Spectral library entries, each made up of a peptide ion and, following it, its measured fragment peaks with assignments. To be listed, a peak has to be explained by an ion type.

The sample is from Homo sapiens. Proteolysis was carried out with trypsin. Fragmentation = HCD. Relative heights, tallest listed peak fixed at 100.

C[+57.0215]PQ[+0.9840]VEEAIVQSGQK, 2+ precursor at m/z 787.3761
157.133 / 11 <internal AI-CO>
185.128 / 13 <internal AI>
312.118 / 7 <internal EEA-H2O>
314.170 / 8 <internal EAI>
330.128 / 11 <internal EEA>
332.192 / 9 <y3>
369.122 / 31 <b3-H2O>
387.132 / 42 <b3>
419.224 / 28 <y4>
443.212 / 9 <internal EEAI>
458.206 / 13 <a4>
468.190 / 8 <b4-H2O>
486.200 / 22 <b4>
529.270 / 7 <y5-H2O>
530.256 / 12 <y5-NH3>
547.282 / 26 <y5>
615.243 / 9 <b5>
646.350 / 43 <y6>
744.278 / 6 <b6>
759.437 / 27 <y7>
815.317 / 10 <b7>
830.472 / 36 <y8>
928.404 / 7 <b8>
959.513 / 46 <y9>
1070.543 / 14 <y10-H2O>
1071.532 / 11 <y10-NH3>
1088.555 / 100 <y10>
1187.624 / 44 <y11>
1298.663 / 11 <y12-H2O>
Chance of being right: 0.99

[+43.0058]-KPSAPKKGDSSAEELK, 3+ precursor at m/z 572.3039
129.103 / 100 <y1-H2O>
130.087 / 27 <y1-NH3>
147.113 / 32 <y1>
214.119 / 27 <b4^2+>
238.119 / 17 <internal PSA-H2O>
256.129 / 11 <internal PSA>
260.198 / 28 <y2>
269.162 / 7 <b2>
354.251 / 6 <internal PKK>
371.229 / 8 <y3-H2O>
384.226 / 7 <internal SAPK>
389.243 / 5 <y3>
524.279 / 5 <b5>
589.318 / 5 <y5>
635.354 / 8 <b6-NH3>
644.845 / 16 <y12^2+>
658.332 / 9 <y6-H2O>
676.347 / 6 <y6>
680.365 / 5 <y13^2+>
723.877 / 9 <y14^2+>
763.390 / 17 <y7>
772.407 / 28 <y15^2+>
935.435 / 34 <y9>
1063.543 / 15 <y10>
1288.672 / 6 <y12>
Chance of being right: 0.99

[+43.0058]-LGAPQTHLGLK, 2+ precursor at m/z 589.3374
147.112 / 9 <y1>
157.097 / 15 <b1>
171.112 / 13 <internal LG>
214.118 / 72 <b2>
226.118 / 7 <internal PQ>
257.161 / 5 <a3>
285.155 / 9 <b3>
317.217 / 5 <y3>
430.301 / 5 <y4>
438.259 / 5 <y8-H2O^2+>
447.263 / 68 <y8^2+>
464.221 / 5 <internal PQTH>
482.780 / 9 <y9^2+>
511.293 / 8 <y10^2+>
567.360 / 6 <y5>
577.308 / 8 <internal PQTHL>
668.409 / 18 <y6>
779.439 / 5 <y7-NH3>
796.468 / 9 <y7>
893.518 / 100 <y8>
964.563 / 4 <y9>
1021.576 / 19 <y10>
Chance of being right: 0.99